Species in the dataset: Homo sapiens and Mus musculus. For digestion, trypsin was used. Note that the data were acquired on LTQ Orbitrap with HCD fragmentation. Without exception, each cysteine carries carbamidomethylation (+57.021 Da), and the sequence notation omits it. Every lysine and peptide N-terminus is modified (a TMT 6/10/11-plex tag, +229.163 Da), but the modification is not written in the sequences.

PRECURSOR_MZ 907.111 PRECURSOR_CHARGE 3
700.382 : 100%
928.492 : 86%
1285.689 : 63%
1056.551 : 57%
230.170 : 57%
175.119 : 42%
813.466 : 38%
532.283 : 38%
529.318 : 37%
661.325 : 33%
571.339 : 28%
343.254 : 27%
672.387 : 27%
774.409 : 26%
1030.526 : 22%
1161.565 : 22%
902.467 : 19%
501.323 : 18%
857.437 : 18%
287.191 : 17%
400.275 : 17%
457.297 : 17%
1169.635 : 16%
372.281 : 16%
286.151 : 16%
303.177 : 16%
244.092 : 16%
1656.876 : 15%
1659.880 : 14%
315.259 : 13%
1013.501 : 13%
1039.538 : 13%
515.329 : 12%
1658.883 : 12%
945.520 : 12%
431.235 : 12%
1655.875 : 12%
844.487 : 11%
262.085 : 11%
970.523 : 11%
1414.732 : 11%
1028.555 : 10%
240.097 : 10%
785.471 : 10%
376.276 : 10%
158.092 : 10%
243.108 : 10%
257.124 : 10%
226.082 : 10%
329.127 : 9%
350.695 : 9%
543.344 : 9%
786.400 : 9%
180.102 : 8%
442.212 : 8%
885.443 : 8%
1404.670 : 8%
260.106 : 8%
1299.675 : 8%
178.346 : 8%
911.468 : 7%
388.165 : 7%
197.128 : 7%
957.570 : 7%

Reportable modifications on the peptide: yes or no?
Yes, the peptide has oxidation on M9.

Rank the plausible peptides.
INNEIDQLM(+15.99)NQMQQIETQQR
Estimated confidence: probable

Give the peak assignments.
158.09 y1-17; 175.12 y1; 226.08 int(NE-18); 230.17 cleaved tag; 243.11 int(NQ); 244.09 int(NE); 257.12 int(QQ); 260.11 int(QM); 262.09 int(M(+15.99)N); 286.15 y2-17; 303.18 y2; 315.26 a1; 343.25 b1; 388.17 int(QMQ); 431.24 y3; 457.30 b2; 532.28 y4; 543.34 a3; 571.34 b3; 661.33 y5; 672.39 a4; 700.38 b4; 774.41 y6; 785.47 a5; 813.47 b5; 885.44 y7-17; 902.47 y7; 911.47 b6-17; 928.49 b6; 1013.50 y8-17; 1028.56 a7; 1030.53 y8; 1056.55 b7; 1161.57 y9; 1169.64 b8